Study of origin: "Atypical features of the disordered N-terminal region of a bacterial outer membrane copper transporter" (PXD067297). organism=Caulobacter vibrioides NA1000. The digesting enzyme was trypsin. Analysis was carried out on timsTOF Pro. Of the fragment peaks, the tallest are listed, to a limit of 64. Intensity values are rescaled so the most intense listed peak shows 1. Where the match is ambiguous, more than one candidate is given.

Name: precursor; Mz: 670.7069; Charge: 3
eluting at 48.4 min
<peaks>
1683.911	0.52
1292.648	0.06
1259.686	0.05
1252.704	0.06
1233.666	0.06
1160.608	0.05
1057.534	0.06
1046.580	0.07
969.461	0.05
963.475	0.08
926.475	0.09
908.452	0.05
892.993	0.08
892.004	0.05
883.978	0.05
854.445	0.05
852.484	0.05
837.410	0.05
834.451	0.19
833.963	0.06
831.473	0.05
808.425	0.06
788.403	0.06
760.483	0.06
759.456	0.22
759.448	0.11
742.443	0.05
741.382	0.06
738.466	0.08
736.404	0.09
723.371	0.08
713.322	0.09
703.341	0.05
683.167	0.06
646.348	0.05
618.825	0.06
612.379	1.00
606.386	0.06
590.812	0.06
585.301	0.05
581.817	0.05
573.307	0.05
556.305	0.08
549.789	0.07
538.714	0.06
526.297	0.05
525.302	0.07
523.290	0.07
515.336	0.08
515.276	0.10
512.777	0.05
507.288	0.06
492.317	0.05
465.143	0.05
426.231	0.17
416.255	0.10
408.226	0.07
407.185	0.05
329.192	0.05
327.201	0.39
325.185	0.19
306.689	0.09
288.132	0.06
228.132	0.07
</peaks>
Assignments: 228.132 -> b2, 306.689 -> y6++, 325.185 -> internal-PVQ, 327.201 -> b3, 416.255 -> y4, 426.231 -> internal-PVQT, 515.336 -> y5, 523.290 -> y10++, 525.302 -> internal-PVQTV, 612.379 -> y6, 759.448 -> y7, 834.451 -> b8-NH3, 892.004 -> y17++, 1233.666 -> b12-H2O, 1683.911 -> y16
Proposed peptide: NLVPVQTVNTNAFPVAGIR
P(correct): 90%
Not ruled out: none
Mods: none; Chemical formula: C90H148N26O26; Precursor error: -3.4 ppm; Intensity explained: 50%; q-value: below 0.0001; Species: Caulobacter vibrioides; Cleavage: one end was not made by the enzyme; Order taken from the database: N1-L2, P4-N9, T10-A12, A16-R19